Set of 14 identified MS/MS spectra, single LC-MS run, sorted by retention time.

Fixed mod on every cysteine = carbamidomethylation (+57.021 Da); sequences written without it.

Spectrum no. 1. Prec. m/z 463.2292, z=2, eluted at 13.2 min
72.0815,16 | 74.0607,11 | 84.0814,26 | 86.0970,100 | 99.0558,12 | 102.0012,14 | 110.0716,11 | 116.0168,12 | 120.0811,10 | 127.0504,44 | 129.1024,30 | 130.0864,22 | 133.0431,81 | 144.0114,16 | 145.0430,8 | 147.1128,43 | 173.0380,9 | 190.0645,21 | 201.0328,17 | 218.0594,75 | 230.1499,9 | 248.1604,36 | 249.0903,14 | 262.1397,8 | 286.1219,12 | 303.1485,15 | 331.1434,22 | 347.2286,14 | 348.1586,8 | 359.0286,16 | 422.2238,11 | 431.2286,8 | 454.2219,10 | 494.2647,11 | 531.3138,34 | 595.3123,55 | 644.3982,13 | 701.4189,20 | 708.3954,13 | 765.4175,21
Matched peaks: imm. L/I = 86.0970; a1 = 133.0431; b2 = 218.0594; y5 = 595.3123; y1 = 147.1128; y2 = 248.1604; y5-CH4SO = 531.3138; y1-H2O = 129.1024; imm. K-NH3 = 84.0814; y1-NH3 = 130.0864; b3 = 331.1434; y7 = 765.4175; a2 = 190.0645; y7-CH4SO = 701.4189; imm. V = 72.0815; a3 = 303.1485; internal TM(ox) = 249.0903; y3 = 347.2286; y6 = 708.3954; y6-CH4SO = 644.3982; imm. T = 74.0607; y4 = 494.2647; precursor-H2O++ = 454.2219; y2-H2O = 230.1499; internal TM(ox)V = 348.1586; precursor-CH4SO++ = 431.2286
Sequence: CGITM(ox)VTK (0.99)

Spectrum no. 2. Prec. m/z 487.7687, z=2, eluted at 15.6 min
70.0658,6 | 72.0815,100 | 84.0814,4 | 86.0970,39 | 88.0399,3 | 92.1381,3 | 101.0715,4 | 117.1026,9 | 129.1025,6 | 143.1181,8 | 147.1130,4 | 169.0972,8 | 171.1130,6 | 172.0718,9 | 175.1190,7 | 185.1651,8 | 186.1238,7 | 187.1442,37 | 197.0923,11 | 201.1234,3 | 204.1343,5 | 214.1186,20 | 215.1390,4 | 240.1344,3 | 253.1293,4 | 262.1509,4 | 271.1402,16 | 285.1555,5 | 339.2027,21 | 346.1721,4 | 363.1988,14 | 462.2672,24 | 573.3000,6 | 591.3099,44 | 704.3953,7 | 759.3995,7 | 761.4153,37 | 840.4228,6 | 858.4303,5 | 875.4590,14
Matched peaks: imm. V = 72.0815; y5 = 591.3099; imm. L/I = 86.0970; y7 = 761.4153; y4 = 462.2672; b2 = 214.1186; b3 = 271.1402; y8 = 875.4590; y3 = 363.1988; b2-NH3 = 197.0923; internal NG = 172.0718; internal GL-CO = 143.1181; y6 = 704.3953; y1 = 175.1190; a2 = 186.1238; y5-H2O = 573.3000; internal GL = 171.1130; y8-NH3 = 858.4303; internal NGL = 285.1555; y2 = 262.1509; b3-H2O = 253.1293; y3-NH3 = 346.1721; internal VT = 201.1234
Sequence: VNGLEVTSR (0.99)

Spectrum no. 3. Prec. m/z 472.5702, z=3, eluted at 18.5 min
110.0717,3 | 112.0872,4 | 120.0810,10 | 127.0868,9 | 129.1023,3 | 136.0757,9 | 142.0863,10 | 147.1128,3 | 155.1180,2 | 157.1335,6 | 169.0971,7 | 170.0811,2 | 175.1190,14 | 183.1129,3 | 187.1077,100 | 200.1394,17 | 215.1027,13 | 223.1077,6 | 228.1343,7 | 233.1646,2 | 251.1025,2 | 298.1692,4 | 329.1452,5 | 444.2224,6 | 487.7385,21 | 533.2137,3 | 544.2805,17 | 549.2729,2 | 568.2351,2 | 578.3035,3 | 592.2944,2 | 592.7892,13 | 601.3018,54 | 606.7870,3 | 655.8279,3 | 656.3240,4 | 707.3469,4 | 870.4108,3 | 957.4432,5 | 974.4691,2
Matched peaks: a2 = 187.1077; y9++ = 601.3018; y7++ = 487.7385; internal NL-CO = 200.1394; y8++ = 544.2805; y1 = 175.1190; y9-NH3++ = 592.7892; b2 = 215.1027; imm. Y = 136.0757; internal NL = 228.1343; y6++ = 444.2224; internal SY-CO = 223.1077; y7-NH3 = 957.4432; b3 = 329.1452; y5-NH3 = 707.3469; imm. R-NH3 = 112.0872; y4++ = 298.1692; y4-NH3 = 578.3035; y6-NH3 = 870.4108; y9-H2O++ = 592.2944; y7 = 974.4691; internal SY = 251.1025
Sequence: DVNLSYEYTRR (0.99)

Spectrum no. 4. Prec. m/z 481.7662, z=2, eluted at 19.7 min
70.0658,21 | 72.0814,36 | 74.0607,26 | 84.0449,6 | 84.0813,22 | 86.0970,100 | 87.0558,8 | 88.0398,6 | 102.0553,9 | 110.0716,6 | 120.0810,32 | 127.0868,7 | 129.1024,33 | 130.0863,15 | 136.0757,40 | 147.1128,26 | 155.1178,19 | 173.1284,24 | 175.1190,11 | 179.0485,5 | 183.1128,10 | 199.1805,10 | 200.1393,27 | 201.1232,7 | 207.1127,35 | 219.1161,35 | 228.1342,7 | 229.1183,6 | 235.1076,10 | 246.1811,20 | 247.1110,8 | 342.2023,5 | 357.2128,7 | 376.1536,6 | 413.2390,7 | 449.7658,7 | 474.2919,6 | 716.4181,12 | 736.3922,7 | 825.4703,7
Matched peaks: imm. L/I = 86.0970; imm. V = 72.0814; a2 = 219.1161; y1-H2O = 129.1024; y1 = 147.1128; imm. K-NH3 = 84.0813; y2 = 246.1811; y1-NH3 = 130.0863; y6 = 716.4181; b2-CH4SO = 183.1128; imm. E = 102.0553; b2 = 247.1110; precursor-CH4SO++ = 449.7658; y3-H2O = 357.2128; imm. E-H2O = 84.0449; b3 = 376.1536; y4 = 474.2919; internal VEI = 342.2023
Sequence: M(ox)VEIVEVK (0.99)

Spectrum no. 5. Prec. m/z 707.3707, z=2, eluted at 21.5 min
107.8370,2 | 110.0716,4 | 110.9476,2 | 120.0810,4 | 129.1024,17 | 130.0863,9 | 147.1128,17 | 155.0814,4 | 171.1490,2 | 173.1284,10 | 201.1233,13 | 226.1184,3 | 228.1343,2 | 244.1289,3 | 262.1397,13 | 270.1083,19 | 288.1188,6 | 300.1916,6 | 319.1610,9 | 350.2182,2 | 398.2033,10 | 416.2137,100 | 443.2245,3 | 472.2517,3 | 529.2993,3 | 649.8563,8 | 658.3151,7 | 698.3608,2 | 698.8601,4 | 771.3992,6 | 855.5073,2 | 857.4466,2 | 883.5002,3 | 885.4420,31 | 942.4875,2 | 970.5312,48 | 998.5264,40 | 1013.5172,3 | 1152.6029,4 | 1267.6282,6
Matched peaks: y4 = 416.2137; a9 = 970.5312; b9 = 998.5264; b8 = 885.4420; internal PGD = 270.1083; y1 = 147.1128; y1-H2O = 129.1024; y2 = 262.1397; internal SL = 201.1233; internal SL-CO = 173.1284; y4-H2O = 398.2033; y3 = 319.1610; y1-NH3 = 130.0863; y12++ = 649.8563; b6 = 658.3151; b12 = 1267.6282; b7 = 771.3992; precursor-NH3++ = 698.8601; b11 = 1152.6029; internal PG = 155.0814; y5 = 529.2993; b4 = 472.2517; b8++ = 443.2245; y2-H2O = 244.1289; precursor-H2O++ = 698.3608; internal IN = 228.1343; y9 = 942.4875; a8 = 857.4466
Sequence: DSLRGEINIPGDK (0.99)

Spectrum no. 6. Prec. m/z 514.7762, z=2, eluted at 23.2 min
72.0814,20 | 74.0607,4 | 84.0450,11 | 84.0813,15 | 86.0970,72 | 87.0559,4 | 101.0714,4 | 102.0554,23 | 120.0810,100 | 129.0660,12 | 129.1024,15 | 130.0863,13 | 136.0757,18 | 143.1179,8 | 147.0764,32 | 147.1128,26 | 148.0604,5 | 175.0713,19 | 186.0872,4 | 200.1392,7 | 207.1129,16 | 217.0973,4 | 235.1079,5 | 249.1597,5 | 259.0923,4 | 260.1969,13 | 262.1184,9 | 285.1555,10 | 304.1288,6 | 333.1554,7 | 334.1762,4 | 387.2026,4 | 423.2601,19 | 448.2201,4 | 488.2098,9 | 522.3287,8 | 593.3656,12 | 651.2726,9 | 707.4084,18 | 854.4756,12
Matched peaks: imm. F = 120.0810; imm. L/I = 86.0970; a2 = 147.0764; y1 = 147.1128; imm. V = 72.0814; b2 = 175.0713; y3 = 423.2601; y6 = 707.4084; imm. Y = 136.0757; internal SF-CO = 207.1129; y1-H2O = 129.1024; imm. K-NH3 = 84.0813; y1-NH3 = 130.0863; y2 = 260.1969; y7 = 854.4756; y5 = 593.3656; internal NAV = 285.1555; internal FN = 262.1184; y4 = 522.3287; internal FNA = 333.1554; b3-H2O = 304.1288; internal SF = 235.1079; internal NAVY = 448.2201; internal SF-H2O = 217.0973; internal AVY = 334.1762; internal NA = 186.0872; imm. N = 87.0559
Sequence: SSFNAVYLK (0.99)

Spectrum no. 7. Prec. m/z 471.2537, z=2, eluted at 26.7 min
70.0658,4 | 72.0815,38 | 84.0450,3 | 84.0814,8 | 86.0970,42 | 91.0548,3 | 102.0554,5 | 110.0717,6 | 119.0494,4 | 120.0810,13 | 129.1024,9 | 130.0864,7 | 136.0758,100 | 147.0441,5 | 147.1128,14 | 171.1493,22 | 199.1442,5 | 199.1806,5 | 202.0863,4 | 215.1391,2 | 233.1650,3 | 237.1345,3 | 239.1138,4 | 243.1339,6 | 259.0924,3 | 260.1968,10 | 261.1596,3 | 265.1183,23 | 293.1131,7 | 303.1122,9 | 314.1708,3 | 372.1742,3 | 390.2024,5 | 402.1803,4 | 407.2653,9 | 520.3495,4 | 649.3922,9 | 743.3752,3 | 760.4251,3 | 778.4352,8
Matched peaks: imm. Y = 136.0758; imm. L/I = 86.0970; a2 = 265.1183; y1 = 147.1128; imm. F = 120.0810; y2 = 260.1968; y3 = 407.2653; y1-H2O = 129.1024; y5 = 649.3922; y6 = 778.4352; imm. K-NH3 = 84.0814; b2 = 293.1131; y1-NH3 = 130.0864; internal EI = 243.1339; internal EIF = 390.2024; imm. E = 102.0554; y4 = 520.3495; internal EEI = 372.1742; imm. E-H2O = 84.0450; internal EE = 259.0924; internal IF = 261.1596; internal IF-CO = 233.1650; y6-H2O = 760.4251; internal EI-CO = 215.1391
Sequence: YEEIFLK (0.99)

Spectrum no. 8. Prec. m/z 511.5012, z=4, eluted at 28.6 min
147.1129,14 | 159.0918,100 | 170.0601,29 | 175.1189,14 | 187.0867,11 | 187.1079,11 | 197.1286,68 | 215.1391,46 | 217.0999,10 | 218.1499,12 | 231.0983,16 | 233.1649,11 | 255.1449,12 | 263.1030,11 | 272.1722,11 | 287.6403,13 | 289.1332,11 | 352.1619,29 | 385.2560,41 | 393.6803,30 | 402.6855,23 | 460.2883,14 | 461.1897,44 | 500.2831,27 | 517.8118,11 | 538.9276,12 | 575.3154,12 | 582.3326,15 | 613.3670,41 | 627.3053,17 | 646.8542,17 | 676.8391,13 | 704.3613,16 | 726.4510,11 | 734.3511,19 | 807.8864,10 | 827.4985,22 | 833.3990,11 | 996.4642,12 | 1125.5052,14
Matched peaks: imm. W = 159.0918; a2 = 215.1391; y12++ = 734.3511; y10++ = 627.3053; y6 = 704.3613; y9 = 1125.5052; y4 = 460.2883; y1 = 147.1129; y11++ = 676.8391; y8 = 996.4642; y13+++ = 538.9276; y2 = 218.1499; y5 = 575.3154; y7 = 833.3990; y13++ = 807.8864
Sequence: EIWFDVKEYEEDNKAK (0.99)

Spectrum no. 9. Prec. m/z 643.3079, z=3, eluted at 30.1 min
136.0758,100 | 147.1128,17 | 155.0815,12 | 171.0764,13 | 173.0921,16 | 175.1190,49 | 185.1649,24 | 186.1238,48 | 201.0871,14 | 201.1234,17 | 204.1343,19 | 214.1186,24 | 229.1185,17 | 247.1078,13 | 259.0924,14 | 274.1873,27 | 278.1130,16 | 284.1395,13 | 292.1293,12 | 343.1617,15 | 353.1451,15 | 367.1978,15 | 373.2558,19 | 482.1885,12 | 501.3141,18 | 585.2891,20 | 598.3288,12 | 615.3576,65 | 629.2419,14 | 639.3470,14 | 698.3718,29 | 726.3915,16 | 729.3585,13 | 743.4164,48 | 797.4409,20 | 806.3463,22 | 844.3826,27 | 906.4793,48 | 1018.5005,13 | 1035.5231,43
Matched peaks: imm. Y = 136.0758; a2 = 186.1238; y7 = 844.3826; b2 = 214.1186; y2 = 204.1343; y1 = 147.1128; b3 = 343.1617; y3 = 367.1978; y6 = 729.3585
Sequence: NVEVEGATGNIDTNFYGK (0.90)

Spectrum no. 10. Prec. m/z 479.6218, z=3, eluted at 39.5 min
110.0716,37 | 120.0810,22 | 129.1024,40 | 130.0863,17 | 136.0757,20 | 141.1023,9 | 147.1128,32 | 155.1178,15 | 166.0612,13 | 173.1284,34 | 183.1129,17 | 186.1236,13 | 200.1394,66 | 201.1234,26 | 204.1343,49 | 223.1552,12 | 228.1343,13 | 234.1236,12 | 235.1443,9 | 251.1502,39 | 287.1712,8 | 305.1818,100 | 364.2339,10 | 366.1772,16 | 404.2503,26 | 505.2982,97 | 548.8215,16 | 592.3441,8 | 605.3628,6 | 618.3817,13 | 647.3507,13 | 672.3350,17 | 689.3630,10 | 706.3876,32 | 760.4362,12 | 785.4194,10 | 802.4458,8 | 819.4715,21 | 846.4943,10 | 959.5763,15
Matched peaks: y3 = 305.1818; y5 = 505.2982; a2 = 200.1394; y2 = 204.1343; y1-H2O = 129.1024; internal LH = 251.1502; imm. H = 110.0716; internal TV-CO = 173.1284; b6 = 706.3876; y1 = 147.1128; y4 = 404.2503; internal TV = 201.1234; b7 = 819.4715; y1-NH3 = 130.0863; internal TV-H2O = 183.1129; y10++ = 548.8215; internal HLD = 366.1772; y9 = 959.5763; y6 = 618.3817; b2 = 228.1343; y2-H2O = 186.1236; internal LH-CO = 223.1552; b6-NH3 = 689.3630; y8 = 846.4943; internal LLH = 364.2339; b7-NH3 = 802.4458; y3-H2O = 287.1712; y11++ = 605.3628
Sequence: NLLHLDLITVTGK (0.99)

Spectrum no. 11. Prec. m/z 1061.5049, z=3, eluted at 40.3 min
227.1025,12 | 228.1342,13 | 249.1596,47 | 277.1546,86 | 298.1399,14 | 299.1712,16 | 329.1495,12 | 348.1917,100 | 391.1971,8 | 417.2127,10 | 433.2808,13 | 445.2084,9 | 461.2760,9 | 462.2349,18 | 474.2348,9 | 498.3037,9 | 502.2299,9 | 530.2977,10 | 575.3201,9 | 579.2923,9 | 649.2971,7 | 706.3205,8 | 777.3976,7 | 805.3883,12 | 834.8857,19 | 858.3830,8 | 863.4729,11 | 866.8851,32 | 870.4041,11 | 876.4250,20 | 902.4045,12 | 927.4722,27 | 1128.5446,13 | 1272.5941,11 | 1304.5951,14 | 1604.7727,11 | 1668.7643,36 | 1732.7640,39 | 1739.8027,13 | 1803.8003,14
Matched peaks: b3 = 348.1917; b2 = 277.1546; a2 = 249.1596; y16 = 1732.7640; y16-CH4SO = 1668.7643; y16++ = 866.8851; y8 = 927.4722; y16-CH4SO++ = 834.8857; internal YAIN = 462.2349; internal AIN = 299.1712; internal PEA = 298.1399; y25++ = 1304.5951; y17 = 1803.8003; internal IN = 228.1342; y10 = 1128.5446; y17-CH4SO = 1739.8027; a4 = 433.2808; y17++ = 902.4045; internal PE = 227.1025; y25-CH4SO++ = 1272.5941; y8-CH4SO = 863.4729; y17-CH4SO++ = 870.4041; internal PEAGF = 502.2299; b4 = 461.2760; y4 = 498.3037; b5 = 575.3201; internal PEAGFF = 649.2971
Sequence: LYAINPEAGFFGVAPGTSM(ox)DSNPNAM(ox)HTIK (0.90)

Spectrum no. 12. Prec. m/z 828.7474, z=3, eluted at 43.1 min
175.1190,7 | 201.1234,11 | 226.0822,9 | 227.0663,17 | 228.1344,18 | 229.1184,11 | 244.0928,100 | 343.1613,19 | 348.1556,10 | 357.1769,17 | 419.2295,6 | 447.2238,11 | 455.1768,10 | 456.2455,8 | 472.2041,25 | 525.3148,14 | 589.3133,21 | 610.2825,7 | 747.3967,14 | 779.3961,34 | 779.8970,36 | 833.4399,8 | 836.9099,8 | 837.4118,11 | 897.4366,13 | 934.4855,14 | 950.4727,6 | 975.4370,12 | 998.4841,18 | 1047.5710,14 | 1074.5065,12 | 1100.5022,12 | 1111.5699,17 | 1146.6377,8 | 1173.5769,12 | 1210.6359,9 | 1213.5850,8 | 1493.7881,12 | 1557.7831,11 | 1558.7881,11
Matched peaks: b2 = 244.0928; y14++ M+1 = 779.8970; y14++ = 779.3961; b4 = 472.2041; y5 = 589.3133; internal DIN = 343.1613; y9 = 998.4841; internal IN = 228.1344; b2-NH3 = 227.0663; b3 = 357.1769; y10 = 1111.5699; y14-CH4SO++ = 747.3967; y10-CH4SO = 1047.5710; y5-CH4SO = 525.3148; y9-CH4SO = 934.4855; y8 = 897.4366; y14-CH4SO = 1493.7881; y15++ M+1 = 837.4118; internal PSYV = 447.2238; internal LD-CO = 201.1234; y14 M+1 = 1558.7881; internal LD = 229.1184; y14 = 1557.7831; internal PSY = 348.1556; b4-NH3 = 455.1768; y11 = 1210.6359; b2-H2O = 226.0822; internal LDIN = 456.2455; y11-CH4SO = 1146.6377; y15++ = 836.9099; y8-CH4SO = 833.4399; y1 = 175.1190; y17++ = 950.4727
Sequence: DQLDINLDPSYVITGNHPVAM(ox)R (0.99)

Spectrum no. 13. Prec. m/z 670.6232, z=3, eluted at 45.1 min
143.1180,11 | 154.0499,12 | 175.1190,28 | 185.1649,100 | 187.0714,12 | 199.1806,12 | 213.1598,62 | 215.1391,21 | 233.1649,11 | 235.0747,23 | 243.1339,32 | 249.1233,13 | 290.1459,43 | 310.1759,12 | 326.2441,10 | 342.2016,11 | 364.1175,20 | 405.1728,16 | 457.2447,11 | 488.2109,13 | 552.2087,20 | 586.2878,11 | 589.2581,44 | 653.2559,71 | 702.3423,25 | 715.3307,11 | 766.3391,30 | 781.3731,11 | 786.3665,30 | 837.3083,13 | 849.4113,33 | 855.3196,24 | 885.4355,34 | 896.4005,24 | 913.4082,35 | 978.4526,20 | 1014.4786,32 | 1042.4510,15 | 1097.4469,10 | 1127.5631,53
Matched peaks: y5 = 653.2559; y5-CH4SO = 589.2581; y2 = 290.1459; y7 = 913.4082; y7-CH4SO = 849.4113; y6 = 766.3391; y1 = 175.1190; y6-CH4SO = 702.3423; b8 = 855.3196; b2 = 235.0747; b3 = 364.1175; y4 = 552.2087; y8-CH4SO = 978.4526; y3 = 405.1728; y8 = 1042.4510; y4-CH4SO = 488.2109; b8-H2O = 837.3083; b10 = 1097.4469
Sequence: SM(ox)EFTGEGLEFLTM(ox)DDR (0.99)
Likely also present: VILEVAEEFYK (2+, m/z 670.36): b2 = 213.1598; y2 = 310.1759; b3 = 326.2441; y3 = 457.2447; y4 = 586.2878; y5 = 715.3307; y6 = 786.3665; y7 = 885.4355; y8 = 1014.4786; y9 = 1127.5631

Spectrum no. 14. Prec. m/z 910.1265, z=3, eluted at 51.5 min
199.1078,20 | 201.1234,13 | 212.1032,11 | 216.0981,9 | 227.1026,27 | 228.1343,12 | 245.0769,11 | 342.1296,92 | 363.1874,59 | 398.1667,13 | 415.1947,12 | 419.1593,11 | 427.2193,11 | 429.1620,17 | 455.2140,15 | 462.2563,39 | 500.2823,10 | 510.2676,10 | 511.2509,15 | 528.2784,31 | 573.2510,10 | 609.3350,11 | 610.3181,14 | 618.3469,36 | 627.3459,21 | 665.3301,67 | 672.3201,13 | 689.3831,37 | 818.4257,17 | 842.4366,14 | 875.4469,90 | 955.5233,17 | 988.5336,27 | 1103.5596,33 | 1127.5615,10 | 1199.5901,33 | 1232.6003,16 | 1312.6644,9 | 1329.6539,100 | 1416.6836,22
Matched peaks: y13 = 1329.6539; internal PED = 342.1296; y9 = 875.4469; y13++ = 665.3301; y3 = 363.1874; y4 = 462.2563; y7 = 689.3831; y6 = 618.3469; b12 = 1199.5901; y11 = 1103.5596; b6 = 528.2784; internal PE = 227.1026; y10 = 988.5336; y14 = 1416.6836; b7 = 627.3459; internal PE-CO = 199.1078; b10 = 955.5233; internal SPED = 429.1620; y8 = 818.4257; y12 = 1232.6003; b6-NH3 = 511.2509; internal PEDL = 455.2140; b7-NH3 = 610.3181; b9 = 842.4366; internal VT = 201.1234; b5-NH3 = 398.1667; internal NI = 228.1343; b5 = 415.1947; b7-H2O = 609.3350; internal ED = 245.0769; b3-H2O = 212.1032; internal LSPE = 427.2193; a6 = 500.2823; b6-H2O = 510.2676; b13 = 1312.6644; internal TN = 216.0981
Sequence: ATGANIVTNIEDLSPEDLGEAGVVSEK (0.99)

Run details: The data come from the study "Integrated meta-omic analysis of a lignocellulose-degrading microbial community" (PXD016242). Experimental condition: organism: SEM1b microbial consortium (Ruminiclostridium thermocellum, Coprothermobacter proteolyticus, Methanothermobacter thermautotrophicus and others); material: cells from culture; medium: spruce cellulose medium; time: 38 h. The protease used was trypsin. Instrument: Q Exactive; fragmentation: HCD.